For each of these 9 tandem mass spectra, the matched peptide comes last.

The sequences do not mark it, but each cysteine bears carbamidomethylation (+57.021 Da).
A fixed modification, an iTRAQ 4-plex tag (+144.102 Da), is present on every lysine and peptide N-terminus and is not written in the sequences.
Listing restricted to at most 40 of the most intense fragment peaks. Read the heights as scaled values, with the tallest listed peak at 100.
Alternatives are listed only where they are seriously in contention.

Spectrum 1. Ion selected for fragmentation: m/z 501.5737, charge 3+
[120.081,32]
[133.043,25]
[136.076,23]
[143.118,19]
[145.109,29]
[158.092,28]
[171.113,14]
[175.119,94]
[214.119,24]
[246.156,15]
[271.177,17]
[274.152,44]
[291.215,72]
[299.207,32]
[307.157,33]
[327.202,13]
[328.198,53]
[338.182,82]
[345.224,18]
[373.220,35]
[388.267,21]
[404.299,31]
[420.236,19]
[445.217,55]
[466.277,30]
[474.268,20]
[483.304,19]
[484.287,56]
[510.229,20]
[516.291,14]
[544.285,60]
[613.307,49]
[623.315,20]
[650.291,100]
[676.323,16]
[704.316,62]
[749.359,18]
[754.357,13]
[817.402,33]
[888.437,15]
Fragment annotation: 175.119 -> y1+ +R | 338.182 -> y2+ +Y | 510.229 -> y4+ +GD | 623.315 -> y5+ +L | 754.357 -> y6+ +M | 650.291 -> b5+ | 749.359 -> b6+ +V | 158.092 -> y1-NH3+ | 120.081 -> imm(F) | 136.076 -> imm(Y) | 145.109 -> whole tag
Proposed peptide: GEFGDVMLGDYR
Reliability: very high, 98%
Precursor error: -0.0 ppm; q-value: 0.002; Protein match: Tyrosine-protein kinase CSK (Csk, P41241); Species: Mus musculus; Residues the ladder does not order: G1-D5, G9-D10

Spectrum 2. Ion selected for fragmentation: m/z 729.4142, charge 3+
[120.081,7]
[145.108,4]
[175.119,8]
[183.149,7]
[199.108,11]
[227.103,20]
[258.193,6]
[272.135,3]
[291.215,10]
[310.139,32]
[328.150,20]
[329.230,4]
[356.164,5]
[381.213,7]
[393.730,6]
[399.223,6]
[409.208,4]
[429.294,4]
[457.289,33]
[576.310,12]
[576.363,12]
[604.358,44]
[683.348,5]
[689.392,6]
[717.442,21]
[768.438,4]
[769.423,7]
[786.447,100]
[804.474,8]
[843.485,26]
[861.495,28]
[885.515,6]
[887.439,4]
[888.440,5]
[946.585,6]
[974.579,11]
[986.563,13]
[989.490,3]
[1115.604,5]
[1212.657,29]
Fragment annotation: 175.119 -> y1+ +R | 576.310 -> y5+ | 689.392 -> y6+ +L | 786.447 -> y7+ +P | 393.730 -> y7++ | 885.515 -> y8+ +V | 986.563 -> y9+ +T | 1115.604 -> y10+ +E | 1212.657 -> y11+ +P | 258.193 -> b1+ +I | 329.230 -> b2+ +A | 457.289 -> b3+ +Q | 604.358 -> b4+ +F | 717.442 -> b5+ +L | 804.474 -> b6+ +S | 861.495 -> b7+ +G | 974.579 -> b8+ +I | 272.135 -> y2-NH3+ | 768.438 -> y7-H2O+ | 769.423 -> y7-NH3+ | 843.485 -> b7-H2O+ | 429.294 -> a3+ | 576.363 -> a4+ | 946.585 -> a8+ | 199.108 -> internal PE-CO | 227.103 -> internal PE | 310.139 -> internal PET-H2O | 328.150 -> internal PET | 399.223 -> internal PLST | 120.081 -> imm(F) | 145.108 -> whole tag
Proposed peptide: IAQFLSGIPETVPLSTVNR
Reliability: very high, 99%
Precursor error: -1.0 ppm; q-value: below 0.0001; Residues the ladder does not order: S15-N18

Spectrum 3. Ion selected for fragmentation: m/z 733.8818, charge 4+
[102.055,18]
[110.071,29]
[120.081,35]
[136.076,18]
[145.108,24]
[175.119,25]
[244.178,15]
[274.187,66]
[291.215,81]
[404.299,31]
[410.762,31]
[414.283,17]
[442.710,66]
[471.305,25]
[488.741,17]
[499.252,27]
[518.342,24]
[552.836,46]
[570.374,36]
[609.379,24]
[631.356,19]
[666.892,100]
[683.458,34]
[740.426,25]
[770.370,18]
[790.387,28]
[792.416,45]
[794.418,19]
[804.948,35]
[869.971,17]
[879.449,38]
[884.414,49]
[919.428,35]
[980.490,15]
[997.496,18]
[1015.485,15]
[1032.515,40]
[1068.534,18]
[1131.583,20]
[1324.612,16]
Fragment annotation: 291.215 -> y1+ +K | 404.299 -> y2+ +L | 518.342 -> y3+ +N | 792.416 -> y6+ +GGC | 879.449 -> y7+ +S | 980.490 -> y8+ +T | 244.178 -> b1+ +V | 414.283 -> b3+ +VA | 471.305 -> b4+ +G | 570.374 -> b5+ +V | 683.458 -> b6+ +L | 410.762 -> b7++ +H | 552.836 -> b10++ +LGN | 609.379 -> b11++ +I | 666.892 -> b12++ +D | 740.426 -> b13++ +F | 804.948 -> b14++ +E | 274.187 -> y1-NH3+ | 102.055 -> imm(E) | 110.071 -> imm(H) | 120.081 -> imm(F) | 145.108 -> whole tag
Proposed peptide: VVAGVLHLGNIDFEEAGSTSGGCNLK
Reliability: very high, 99%
Precursor error: -0.8 ppm; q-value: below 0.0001; Protein match: Unconventional myosin-VI (Myo6, Q64331); Species: Mus musculus; Residues the ladder does not order: V2-A3, L8-N10, E15-S18, G21-C23

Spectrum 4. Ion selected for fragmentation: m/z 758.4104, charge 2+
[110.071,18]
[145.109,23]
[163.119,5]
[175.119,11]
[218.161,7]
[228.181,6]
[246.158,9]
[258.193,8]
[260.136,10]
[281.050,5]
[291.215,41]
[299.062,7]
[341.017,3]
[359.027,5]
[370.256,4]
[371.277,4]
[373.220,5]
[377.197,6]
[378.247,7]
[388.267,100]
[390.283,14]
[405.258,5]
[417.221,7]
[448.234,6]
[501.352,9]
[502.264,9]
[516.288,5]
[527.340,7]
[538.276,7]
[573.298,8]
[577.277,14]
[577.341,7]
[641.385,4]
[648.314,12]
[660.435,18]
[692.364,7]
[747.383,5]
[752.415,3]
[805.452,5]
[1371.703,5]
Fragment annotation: 291.215 -> y1+ +K | 390.283 -> y2+ +V | 527.340 -> y3+ +H | 641.385 -> y4+ +N | 246.158 -> b1+ +T | 377.197 -> b2+ +M | 448.234 -> b3+ +A | 577.277 -> b4+ +E | 648.314 -> b5+ +A | 747.383 -> b6+ +V | 752.415 -> y5-NH3+ | 218.161 -> a1+ | 110.071 -> imm(H) | 145.109 -> whole tag
Proposed peptide: TMAEAVQNHVK
Reliability: very high, 99%
Precursor error: -3.7 ppm; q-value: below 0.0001; Protein match: Thioredoxin reductase 2, mitochondrial (Txnrd2, Q9JLT4); Species: Mus musculus; Residues the ladder does not order: none

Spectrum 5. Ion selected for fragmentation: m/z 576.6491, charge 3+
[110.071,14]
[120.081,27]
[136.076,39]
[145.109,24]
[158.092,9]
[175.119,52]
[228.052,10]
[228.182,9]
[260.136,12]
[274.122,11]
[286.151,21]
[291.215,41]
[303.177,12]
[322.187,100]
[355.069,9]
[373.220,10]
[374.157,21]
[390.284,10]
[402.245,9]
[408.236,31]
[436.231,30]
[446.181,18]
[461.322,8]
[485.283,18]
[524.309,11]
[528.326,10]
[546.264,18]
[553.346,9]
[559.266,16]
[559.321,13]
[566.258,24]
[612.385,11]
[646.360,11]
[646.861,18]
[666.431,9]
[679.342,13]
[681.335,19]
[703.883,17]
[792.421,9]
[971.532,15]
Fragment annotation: 175.119 -> y1+ +R | 322.187 -> y2+ +F | 681.335 -> y5+ +PFD | 646.861 -> y9++ | 436.231 -> b3+ +AGY | 524.309 -> b7++ | 703.883 -> b10++ +PFD | 158.092 -> y1-NH3+ | 408.236 -> a3+ | 402.245 -> internal EK | 612.385 -> internal PLEK | 120.081 -> imm(F) | 136.076 -> imm(Y) | 145.109 -> whole tag
Proposed peptide: AGYPLEKPFDFR
Reliability: high, 90%
Precursor error: -1.8 ppm; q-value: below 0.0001; Protein match: Sphingosine-1-phosphate lyase 1 (Sgpl1, Q8R0X7); Species: Mus musculus; Residues the ladder does not order: A1-Y3, P4-K7, P8-D10

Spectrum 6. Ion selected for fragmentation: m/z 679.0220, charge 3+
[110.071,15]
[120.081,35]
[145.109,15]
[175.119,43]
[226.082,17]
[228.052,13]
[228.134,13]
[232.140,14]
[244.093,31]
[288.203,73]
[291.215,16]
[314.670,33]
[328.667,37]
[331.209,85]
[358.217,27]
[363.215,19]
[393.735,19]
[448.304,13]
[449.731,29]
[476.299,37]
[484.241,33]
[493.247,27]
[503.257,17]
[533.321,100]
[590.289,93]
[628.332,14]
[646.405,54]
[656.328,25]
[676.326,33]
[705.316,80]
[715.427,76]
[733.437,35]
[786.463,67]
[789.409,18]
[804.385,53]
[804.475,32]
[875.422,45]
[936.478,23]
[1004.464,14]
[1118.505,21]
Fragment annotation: 175.119 -> y1+ +R | 232.140 -> y2+ +G | 331.209 -> y3+ +V | 503.257 -> y5+ +GD | 590.289 -> y6+ +S | 705.316 -> y7+ +D | 804.385 -> y8+ +V | 875.422 -> y9+ +A | 1004.464 -> y10+ +E | 1118.505 -> y11+ +N | 363.215 -> b2+ +FA | 476.299 -> b3+ +L | 533.321 -> b4+ +G | 646.405 -> b5+ +I | 733.437 -> b6+ +S | 804.475 -> b7+ +A | 715.427 -> b6-H2O+ | 786.463 -> b7-H2O+ | 448.304 -> a3+ | 226.082 -> internal NE-H2O | 228.134 -> internal IN | 244.093 -> internal NE | 120.081 -> imm(F) | 145.109 -> whole tag
Proposed peptide: FALGISAINEAVDSGDVGR
Reliability: very high, 99%
Precursor error: -3.0 ppm; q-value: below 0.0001; Protein match: Ras GTPase-activating-like protein IQGAP1 (Iqgap1, Q9JKF1); Species: Mus musculus; Residues the ladder does not order: F1-A2, G15-D16

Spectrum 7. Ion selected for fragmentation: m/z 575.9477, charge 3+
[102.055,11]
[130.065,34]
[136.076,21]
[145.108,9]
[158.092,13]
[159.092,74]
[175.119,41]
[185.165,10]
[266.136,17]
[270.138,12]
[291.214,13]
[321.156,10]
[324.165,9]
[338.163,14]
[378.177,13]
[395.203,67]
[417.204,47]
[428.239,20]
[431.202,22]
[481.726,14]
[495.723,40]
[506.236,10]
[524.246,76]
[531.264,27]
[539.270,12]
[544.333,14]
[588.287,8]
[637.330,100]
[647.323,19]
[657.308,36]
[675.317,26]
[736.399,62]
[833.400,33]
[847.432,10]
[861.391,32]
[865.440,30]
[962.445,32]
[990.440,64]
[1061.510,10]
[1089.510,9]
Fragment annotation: 175.119 -> y1+ +R | 395.203 -> y3+ +GY | 524.246 -> y4+ +E | 637.330 -> y5+ +I | 736.399 -> y6+ +V | 865.440 -> y7+ +E | 531.264 -> b3+ +RDD | 266.136 -> b3++ | 588.287 -> b4+ +G | 675.317 -> b5+ +S | 338.163 -> b5++ | 861.391 -> b6+ +W | 431.202 -> b6++ | 990.440 -> b7+ +E | 495.723 -> b7++ | 1089.510 -> b8+ +V | 158.092 -> y1-NH3+ | 321.156 -> y2-NH3+ | 378.177 -> y3-NH3+ | 506.236 -> y4-H2O+ | 847.432 -> y7-H2O+ | 657.308 -> b5-H2O+ | 647.323 -> a5+ | 833.400 -> a6+ | 962.445 -> a7+ | 1061.510 -> a8+ | 102.055 -> imm(E) | 136.076 -> imm(Y) | 159.092 -> imm(W) | 145.108 -> whole tag
Proposed peptide: RDDGSWEVIEGYR
Reliability: very high, 99%
Precursor error: -1.6 ppm; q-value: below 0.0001; Protein match: Glutamate dehydrogenase 1, mitochondrial (Glud1, P26443); Species: Mus musculus; Residues the ladder does not order: R1-D3, G11-Y12

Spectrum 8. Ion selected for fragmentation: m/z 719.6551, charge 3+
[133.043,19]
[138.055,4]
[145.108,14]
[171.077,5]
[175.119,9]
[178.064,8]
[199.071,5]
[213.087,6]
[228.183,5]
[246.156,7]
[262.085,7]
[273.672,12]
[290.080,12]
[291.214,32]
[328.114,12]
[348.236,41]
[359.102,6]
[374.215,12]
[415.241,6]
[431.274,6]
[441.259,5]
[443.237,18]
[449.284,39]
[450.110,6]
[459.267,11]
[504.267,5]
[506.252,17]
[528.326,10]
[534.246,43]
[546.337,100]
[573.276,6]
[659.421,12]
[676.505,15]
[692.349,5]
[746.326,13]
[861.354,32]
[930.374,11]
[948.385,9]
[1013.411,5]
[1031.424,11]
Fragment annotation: 291.214 -> y1+ +K | 348.236 -> y2+ +G | 449.284 -> y3+ +T | 546.337 -> y4+ +P | 273.672 -> y4++ | 659.421 -> y5+ +L | 246.156 -> b1+ +T | 374.215 -> b2+ +Q | 534.246 -> b3+ +C | 746.326 -> b5+ +PD | 861.354 -> b6+ +D | 948.385 -> b7+ +S | 431.274 -> y3-H2O+ | 528.326 -> y4-H2O+ | 930.374 -> b7-H2O+ | 1031.424 -> b8-H2O+ | 506.252 -> a3+ | 213.087 -> internal PD | 262.085 -> internal TC | 290.080 -> internal CE | 328.114 -> internal PDD | 450.110 -> internal CCE | 133.043 -> imm(C(cam)) | 145.108 -> whole tag
Proposed peptide: TQCPDDSTCCELPTGK
Reliability: very high, 99%
Precursor error: +0.3 ppm; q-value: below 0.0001; Protein match: Progranulin (Grn, P28798); Species: Mus musculus; Residues the ladder does not order: P4-D5, T8-E11

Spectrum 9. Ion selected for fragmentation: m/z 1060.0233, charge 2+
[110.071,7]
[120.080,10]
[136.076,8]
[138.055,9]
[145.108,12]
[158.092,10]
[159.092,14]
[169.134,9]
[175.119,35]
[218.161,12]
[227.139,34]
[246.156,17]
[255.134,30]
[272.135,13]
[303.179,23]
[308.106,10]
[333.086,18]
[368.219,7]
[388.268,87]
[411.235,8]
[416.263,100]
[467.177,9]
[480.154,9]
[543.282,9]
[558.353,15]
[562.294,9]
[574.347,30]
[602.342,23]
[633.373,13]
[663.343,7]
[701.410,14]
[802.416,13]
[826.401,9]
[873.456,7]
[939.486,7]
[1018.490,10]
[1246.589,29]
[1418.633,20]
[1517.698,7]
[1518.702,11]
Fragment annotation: 175.119 -> y1+ +R | 562.294 -> y5+ | 663.343 -> y6+ +T | 826.401 -> y7+ +Y | 939.486 -> y8+ +I | 1246.589 -> y10+ +CF | 1418.633 -> y12+ +GD | 1517.698 -> y13+ +V | 246.156 -> b1+ +T | 303.179 -> b2+ +G | 416.263 -> b3+ +L | 602.342 -> b4+ +W | 701.410 -> b5+ +V | 873.456 -> b7+ +GD | 158.092 -> y1-NH3+ | 272.135 -> y2-NH3+ | 218.161 -> a1+ | 388.268 -> a3+ | 574.347 -> a4+ | 308.106 -> internal CF | 333.086 -> internal GDC | 480.154 -> internal GDCF | 120.080 -> imm(F) | 136.076 -> imm(Y) | 159.092 -> imm(W) | 145.108 -> whole tag | 1518.702 -> y13+ isotope
Proposed peptide: TGLWVGDCFIYTSSVNR
Reliability: very high, 99%
Precursor error: -0.3 ppm; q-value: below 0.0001; Protein match: Coatomer subunit beta' (Copb2, O55029); Species: Mus musculus; Residues the ladder does not order: G6-D7, C8-F9, S13-N16

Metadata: Sample origin: Mus musculus. Sample details: material: sperm; itraq mix: Cmtm4 knockout and wild type. Protease: trypsin. Analysis was carried out on Q Exactive.